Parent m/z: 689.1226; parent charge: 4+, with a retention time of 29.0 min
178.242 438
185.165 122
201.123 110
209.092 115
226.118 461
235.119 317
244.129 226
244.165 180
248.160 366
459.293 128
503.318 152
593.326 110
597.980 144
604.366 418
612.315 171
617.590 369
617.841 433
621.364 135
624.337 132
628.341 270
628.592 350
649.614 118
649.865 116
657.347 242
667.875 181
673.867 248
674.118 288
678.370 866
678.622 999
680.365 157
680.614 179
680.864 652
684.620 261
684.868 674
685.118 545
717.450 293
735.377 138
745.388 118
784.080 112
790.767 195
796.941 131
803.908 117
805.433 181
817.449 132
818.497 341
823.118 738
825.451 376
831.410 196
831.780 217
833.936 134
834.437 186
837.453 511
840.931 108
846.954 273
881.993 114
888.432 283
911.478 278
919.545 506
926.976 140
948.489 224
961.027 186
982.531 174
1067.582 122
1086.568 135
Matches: none found

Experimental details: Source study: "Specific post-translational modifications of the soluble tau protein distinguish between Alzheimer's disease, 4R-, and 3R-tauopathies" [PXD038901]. Species of origin: Homo sapiens. Sarkosyl fractionation of cortex; soluble tau immunoprecipitated (HJ8.7), insoluble pellet urea-solubilised; trypsin digestion; nanoLC C18, Orbitrap Fusion Lumos, DDA HCD for PTMs and SureQuant PRM with AQUA peptides for isoforms. Experimental condition: material: post mortem brain cortex. The digesting enzyme was trypsin. Acquisition details: instrument Orbitrap Fusion Lumos, fragmentation HCD.